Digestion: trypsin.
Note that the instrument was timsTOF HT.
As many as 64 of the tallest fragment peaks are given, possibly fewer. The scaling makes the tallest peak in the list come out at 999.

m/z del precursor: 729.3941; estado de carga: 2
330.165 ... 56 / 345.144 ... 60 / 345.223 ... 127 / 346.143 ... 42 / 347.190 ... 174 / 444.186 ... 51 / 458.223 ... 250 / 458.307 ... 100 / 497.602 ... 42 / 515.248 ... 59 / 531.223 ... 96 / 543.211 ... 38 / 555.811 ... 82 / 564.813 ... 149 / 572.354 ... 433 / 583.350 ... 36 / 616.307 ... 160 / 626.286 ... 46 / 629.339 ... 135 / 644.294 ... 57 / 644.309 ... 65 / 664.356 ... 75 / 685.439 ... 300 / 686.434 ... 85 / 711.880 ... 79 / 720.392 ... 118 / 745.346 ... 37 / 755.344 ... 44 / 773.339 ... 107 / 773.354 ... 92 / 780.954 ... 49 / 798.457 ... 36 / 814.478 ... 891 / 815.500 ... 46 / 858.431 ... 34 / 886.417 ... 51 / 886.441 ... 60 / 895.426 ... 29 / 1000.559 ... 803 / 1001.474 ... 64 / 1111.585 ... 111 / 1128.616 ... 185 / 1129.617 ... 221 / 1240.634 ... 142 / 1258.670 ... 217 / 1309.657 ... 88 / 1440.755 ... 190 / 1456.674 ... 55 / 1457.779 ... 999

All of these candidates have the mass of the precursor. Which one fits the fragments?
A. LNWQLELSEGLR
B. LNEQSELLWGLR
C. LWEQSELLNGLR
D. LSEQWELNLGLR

Candidate D: LSEQWELNLGLR. Matched b and y ions by option: 1 for A, 1 for B, 7 for C and 14 for D.

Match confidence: 99%
Fragment annotation: b3 = 330.165; y3 = 345.223; EQW internal = 444.186; b4 = 458.223; y4 = 458.307; SEQW internal = 531.223; y9-H2O 2+ = 555.811; y9 2+ = 564.813; y5 = 572.354; a5 = 616.307; b5-H2O = 626.286; y10 2+ = 629.339; b5 = 644.309; y6 = 685.439; p-H2O 2+ = 720.392; b6-H2O = 755.344; b6 = 773.339; y7 = 814.478; a7 = 858.431; b7 = 886.441; y8 = 1000.559; y9-NH3 = 1111.585; y9 = 1128.616; y9 isotope = 1129.617; y10-NH3 = 1240.634; p = 1457.779